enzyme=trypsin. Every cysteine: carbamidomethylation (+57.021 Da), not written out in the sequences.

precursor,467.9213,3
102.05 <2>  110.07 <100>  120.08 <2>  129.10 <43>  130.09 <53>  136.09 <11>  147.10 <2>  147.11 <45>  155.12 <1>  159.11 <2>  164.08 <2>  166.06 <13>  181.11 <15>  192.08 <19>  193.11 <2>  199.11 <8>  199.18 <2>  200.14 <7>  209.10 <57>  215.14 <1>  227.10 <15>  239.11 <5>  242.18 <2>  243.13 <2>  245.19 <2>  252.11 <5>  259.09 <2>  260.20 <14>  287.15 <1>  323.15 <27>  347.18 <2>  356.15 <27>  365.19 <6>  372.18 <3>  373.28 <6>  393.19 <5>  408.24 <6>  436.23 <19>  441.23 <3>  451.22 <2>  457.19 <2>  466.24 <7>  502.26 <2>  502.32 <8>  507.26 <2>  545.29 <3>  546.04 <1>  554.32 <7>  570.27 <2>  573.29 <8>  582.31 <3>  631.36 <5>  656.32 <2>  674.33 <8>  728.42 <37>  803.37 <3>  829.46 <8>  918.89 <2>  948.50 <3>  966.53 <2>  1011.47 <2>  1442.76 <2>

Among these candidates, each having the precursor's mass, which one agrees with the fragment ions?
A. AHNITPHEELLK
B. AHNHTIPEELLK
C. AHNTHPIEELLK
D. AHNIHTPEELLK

The answer is D, AHNIHTPEELLK.

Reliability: confident
Annotated peaks: 147.11 -> y1; 260.20 -> y2; 373.28 -> y3; 502.32 -> y4; 631.36 -> y5; 728.42 -> y6; 829.46 -> y7; 966.53 -> y8; 209.10 -> b2; 323.15 -> b3; 436.23 -> b4; 573.29 -> b5; 287.15 -> b5 2+; 674.33 -> b6; 129.10 -> y1-H2O; 130.09 -> y1-NH3; 242.18 -> y2-H2O; 948.50 -> y8-H2O; 656.32 -> b6-H2O; 1011.47 -> b9-H2O; 181.11 -> a2; 408.24 -> a4; 545.29 -> a5; 199.11 -> int. TP; 215.14 -> int. EL-CO; 227.10 -> int. PE; 239.11 -> int. HT; 243.13 -> int. EL; 252.11 -> int. HN; 259.09 -> int. EE; 356.15 -> int. PEE; 365.19 -> int. HNI; 372.18 -> int. EEL; 457.19 -> int. TPEE; 466.24 -> int. NIHT; 582.31 -> int. PEELL; 102.05 -> Imm-E; 110.07 -> Imm-H